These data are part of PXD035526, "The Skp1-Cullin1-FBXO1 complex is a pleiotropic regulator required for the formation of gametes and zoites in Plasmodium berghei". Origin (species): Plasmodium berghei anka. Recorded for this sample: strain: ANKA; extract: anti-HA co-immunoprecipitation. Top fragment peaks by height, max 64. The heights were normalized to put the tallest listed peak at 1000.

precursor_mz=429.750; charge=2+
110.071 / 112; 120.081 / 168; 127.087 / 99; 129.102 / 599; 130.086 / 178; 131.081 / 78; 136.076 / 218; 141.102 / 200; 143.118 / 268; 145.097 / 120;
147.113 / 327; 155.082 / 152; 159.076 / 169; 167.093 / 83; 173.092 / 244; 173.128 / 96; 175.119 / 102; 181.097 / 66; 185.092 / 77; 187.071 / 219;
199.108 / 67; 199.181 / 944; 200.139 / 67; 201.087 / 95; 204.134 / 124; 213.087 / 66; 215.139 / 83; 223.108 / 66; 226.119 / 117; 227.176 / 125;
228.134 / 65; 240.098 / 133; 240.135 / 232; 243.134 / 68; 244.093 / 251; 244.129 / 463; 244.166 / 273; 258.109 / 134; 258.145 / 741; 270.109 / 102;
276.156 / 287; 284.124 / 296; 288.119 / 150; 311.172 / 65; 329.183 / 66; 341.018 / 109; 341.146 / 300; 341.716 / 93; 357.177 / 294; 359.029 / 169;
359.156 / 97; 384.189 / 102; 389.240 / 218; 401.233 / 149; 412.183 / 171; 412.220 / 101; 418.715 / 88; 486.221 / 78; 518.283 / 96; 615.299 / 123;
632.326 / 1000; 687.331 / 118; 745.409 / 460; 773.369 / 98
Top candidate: IINQ(+0.98)IEK (95%); else IIN(+0.98)QIEK (5%)
The site of the modification is ambiguous.
Theoretical neutral mass: 857.4858 Da
Share of listed intensity explained: 44%
Bond coverage: 6 of 6
Order not shown by the fragments: none
Matched peaks (top candidate):
147.11 → y1
276.16 → y2
389.24 → y3
518.28 → y4
632.33 → y5
745.41 → y6
227.18 → b2
129.10 → y1-H2O
130.09 → y1-NH3
258.15 → y2-H2O
615.30 → y5-NH3
199.18 → a2
357.18 → int(INQ(+0.98))
486.22 → int(NQ(+0.98)IE)